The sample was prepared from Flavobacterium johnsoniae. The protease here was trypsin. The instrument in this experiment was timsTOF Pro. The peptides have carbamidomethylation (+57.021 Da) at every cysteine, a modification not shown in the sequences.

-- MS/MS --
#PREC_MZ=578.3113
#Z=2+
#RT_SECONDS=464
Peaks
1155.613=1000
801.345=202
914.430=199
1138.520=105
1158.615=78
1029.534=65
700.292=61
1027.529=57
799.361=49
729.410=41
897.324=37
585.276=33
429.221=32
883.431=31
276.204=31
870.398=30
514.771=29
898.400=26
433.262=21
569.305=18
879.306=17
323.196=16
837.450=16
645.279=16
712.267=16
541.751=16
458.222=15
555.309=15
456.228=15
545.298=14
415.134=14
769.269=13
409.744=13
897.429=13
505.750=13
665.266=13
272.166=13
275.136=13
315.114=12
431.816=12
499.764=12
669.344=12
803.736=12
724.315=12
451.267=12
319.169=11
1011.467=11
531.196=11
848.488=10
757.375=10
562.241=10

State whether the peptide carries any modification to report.
The answer is no.

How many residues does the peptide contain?
Residues: 10.

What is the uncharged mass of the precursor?
1154.608 Da, the result of (m/z minus 1.00728) times 2.

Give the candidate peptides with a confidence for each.
KIITDEHSGR [near certain]

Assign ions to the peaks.
319.169  y3
456.228  y4
585.276  y5
700.292  y6
801.345  y7
914.430  y8
1027.529  y9
837.450  b7
505.750  y9-NH3 2+
569.305  p-H2O 2+
1155.613  p